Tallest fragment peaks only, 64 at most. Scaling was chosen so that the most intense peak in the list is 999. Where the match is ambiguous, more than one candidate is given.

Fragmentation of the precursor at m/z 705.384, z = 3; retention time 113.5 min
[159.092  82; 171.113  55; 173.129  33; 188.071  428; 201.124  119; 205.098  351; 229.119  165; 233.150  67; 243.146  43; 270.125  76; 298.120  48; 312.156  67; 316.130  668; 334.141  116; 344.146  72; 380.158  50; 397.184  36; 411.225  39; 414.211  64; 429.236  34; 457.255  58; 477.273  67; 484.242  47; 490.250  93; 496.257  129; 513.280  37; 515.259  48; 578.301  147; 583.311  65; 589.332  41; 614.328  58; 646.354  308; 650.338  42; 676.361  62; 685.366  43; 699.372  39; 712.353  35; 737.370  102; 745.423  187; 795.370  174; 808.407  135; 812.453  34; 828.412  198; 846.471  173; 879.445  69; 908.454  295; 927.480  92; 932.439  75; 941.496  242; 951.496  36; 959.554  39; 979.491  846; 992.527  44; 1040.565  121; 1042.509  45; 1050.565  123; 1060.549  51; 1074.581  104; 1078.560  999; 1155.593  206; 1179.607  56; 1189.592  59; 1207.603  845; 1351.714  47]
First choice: IDDLKDQIVDLTVGNNKTL - high
PTMs: none
Chemical formula: C91H156N24O33
Calculated monoisotopic mass: 2113.1267 Da
From protein: Keratin, type I cytoskeletal 9 (KRT9, P35527)
Measured neutral mass: 2113.130 Da
Residues whose order the peaks leave open: I1-D2, L4-Q7, N15-K17, T18-L19
Identified fragments: 201.124 = a2, 229.119 = b2, 233.150 = y2, 344.146 = b3, 414.211 = internal GNNK, 429.236 = internal VDLT, 578.301 = b10 2+, 589.332 = y5, 646.354 = y6, 676.361 = b12-H2O 2+, 685.366 = b12 2+, 745.423 = y7, 828.412 = b7, 846.471 = y8, 941.496 = b8, 959.554 = y9, 992.527 = y18-NH3 2+, 1040.565 = b9, 1074.581 = y10, 1155.593 = b10, 1351.714 = b12-H2O

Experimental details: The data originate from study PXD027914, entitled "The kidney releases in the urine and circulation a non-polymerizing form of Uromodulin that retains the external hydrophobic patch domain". The sample under study is from Homo sapiens. Digest: chymotrypsin. Peptide fragmentation: HCD.